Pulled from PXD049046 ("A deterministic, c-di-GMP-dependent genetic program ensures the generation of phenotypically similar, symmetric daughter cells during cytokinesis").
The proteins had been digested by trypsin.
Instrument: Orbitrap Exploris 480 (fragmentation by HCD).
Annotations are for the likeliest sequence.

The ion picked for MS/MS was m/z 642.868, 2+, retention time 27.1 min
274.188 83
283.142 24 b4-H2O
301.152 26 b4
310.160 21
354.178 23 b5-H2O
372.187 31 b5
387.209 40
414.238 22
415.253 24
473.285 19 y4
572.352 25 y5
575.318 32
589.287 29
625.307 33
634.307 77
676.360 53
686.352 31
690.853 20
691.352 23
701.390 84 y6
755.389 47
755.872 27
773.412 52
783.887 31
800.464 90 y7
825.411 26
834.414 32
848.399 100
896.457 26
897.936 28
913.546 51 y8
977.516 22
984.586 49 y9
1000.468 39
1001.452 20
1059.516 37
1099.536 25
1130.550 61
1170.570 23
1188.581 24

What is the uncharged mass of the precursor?
With 1.00728 as the proton mass, (m/z − 1.00728) × 2 = 1283.721 Da.

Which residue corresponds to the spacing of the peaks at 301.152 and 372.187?
Taking the difference yields 71.035, in agreement with alanine (A), residue mass 71.037.

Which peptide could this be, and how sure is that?
- SAAAALVEVAVQR 99%

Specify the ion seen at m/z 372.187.
mz=372.187; ion=b5; description=the first 5 residues (SAAAA), charge 1+

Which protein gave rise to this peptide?
Protein phosphatase (BHS09_21690, A0AAE6G1P6), residues 83 to 95; the same sequence is also encoded elsewhere (other genes: 1).

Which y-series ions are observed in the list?
y4, y5, y6, y7, y8 and y9.